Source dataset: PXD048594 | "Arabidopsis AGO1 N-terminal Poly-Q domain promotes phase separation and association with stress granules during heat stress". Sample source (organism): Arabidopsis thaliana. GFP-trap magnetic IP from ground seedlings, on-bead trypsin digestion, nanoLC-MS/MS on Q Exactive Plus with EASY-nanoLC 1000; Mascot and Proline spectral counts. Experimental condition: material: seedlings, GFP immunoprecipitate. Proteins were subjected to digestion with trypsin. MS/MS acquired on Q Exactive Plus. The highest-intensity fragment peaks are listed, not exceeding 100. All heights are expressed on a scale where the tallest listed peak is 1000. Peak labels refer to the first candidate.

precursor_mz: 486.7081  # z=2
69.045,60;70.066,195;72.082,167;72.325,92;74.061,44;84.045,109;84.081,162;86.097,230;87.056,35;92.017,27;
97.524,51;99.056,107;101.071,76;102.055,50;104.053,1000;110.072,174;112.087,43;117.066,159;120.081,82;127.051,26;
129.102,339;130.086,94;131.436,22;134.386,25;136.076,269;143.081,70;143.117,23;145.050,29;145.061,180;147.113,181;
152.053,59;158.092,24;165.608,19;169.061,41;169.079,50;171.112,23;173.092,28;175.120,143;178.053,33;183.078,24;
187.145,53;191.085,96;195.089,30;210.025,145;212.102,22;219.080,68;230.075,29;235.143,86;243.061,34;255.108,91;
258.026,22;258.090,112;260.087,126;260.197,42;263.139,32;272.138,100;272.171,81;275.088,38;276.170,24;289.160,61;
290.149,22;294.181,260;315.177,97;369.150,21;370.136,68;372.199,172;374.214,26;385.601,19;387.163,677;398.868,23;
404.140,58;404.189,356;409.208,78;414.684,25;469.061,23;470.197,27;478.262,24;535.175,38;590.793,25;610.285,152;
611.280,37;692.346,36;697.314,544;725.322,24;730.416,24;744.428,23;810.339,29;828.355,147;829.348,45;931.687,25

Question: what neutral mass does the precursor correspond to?
That works out to 971.402 Da: (m/z − 1.00728) × 2.

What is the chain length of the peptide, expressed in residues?
It contains 9 residues.

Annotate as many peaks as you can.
{"immonium M": 104.053, "y6": 697.314, "y1-H2O": 129.102, "y2": 294.181, "y1": 147.113, "b2": 145.061, "immonium K-NH3": 84.081, "a2": 117.066, "y5": 610.285, "y7": 828.355, "b3-H2O": 258.090, "y1-NH3": 130.086, "immonium F": 120.081, "y3": 409.208, "internal SSND": 404.140, "immonium N": 87.056, "y7-H2O": 810.339, "b2-H2O": 127.051, "y7^2+": 414.684, "y2-H2O": 276.170}

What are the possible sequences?
GSMSSNDFK (99%)

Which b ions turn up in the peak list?
b2.